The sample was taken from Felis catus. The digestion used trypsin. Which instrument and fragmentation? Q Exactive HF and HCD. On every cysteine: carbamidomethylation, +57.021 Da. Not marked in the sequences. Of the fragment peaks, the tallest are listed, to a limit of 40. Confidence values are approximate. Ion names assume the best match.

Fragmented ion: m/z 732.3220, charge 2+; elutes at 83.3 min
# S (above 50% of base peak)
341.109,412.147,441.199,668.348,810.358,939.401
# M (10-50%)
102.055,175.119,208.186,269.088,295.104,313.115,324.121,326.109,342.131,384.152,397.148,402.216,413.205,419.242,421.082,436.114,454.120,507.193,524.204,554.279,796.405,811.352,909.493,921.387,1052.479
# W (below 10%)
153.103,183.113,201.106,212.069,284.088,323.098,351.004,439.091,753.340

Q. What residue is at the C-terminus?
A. R, arginine.

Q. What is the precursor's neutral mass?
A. 1462.629 Da, i.e. (m/z − 1.00728) × 2.

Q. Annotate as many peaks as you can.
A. 175.12 is y(1) +R, 419.24 is y(3) +PF, 753.34 is y(6) +SSC, 810.36 is y(7) +G, 939.40 is y(8) +E, 1052.48 is y(9) +L, 284.09 is b(3) +[Gln->pyro-Glu]-QDG, 341.11 is b(4) +G, 412.15 is b(5) +A, 402.22 is y(3)-NH3, 921.39 is y(8)-H2O, 323.10 is b(4)-H2O, 313.12 is a(4), 384.15 is a(5), 102.06 is imm E

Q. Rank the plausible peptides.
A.
1. [Gln->pyro-Glu]-QDGGALEGSSCPFR (confidence 0.99)